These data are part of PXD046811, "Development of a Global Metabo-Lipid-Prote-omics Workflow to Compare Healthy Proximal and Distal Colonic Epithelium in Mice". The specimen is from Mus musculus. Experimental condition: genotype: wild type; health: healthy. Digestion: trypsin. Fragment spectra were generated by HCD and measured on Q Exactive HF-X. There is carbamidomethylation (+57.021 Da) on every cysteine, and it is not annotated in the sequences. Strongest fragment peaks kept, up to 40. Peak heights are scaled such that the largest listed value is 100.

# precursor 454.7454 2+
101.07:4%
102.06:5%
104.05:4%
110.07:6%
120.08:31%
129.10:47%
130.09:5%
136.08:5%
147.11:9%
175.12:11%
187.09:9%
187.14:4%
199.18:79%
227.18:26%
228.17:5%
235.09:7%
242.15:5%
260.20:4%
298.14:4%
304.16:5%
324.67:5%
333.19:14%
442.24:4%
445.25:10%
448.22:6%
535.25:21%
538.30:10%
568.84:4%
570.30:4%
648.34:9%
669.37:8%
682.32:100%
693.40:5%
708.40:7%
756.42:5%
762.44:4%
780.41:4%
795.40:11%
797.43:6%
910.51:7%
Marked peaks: 120.08 = imm F, 175.12 = y1, 199.18 = a2, 227.18 = b2, 333.19 = y3, 448.22 = y4, 535.25 = y5, 682.32 = y6, 795.40 = y7
Candidates:
- IIFSDASR [0.99]
PTMs: none | Chemical formula: C40H65N11O13 | Intensity explained: 58% | Bonds covered: 6 of 7 | Protein's organism: Mus musculus | Order not fixed by the main ion series: A6-S7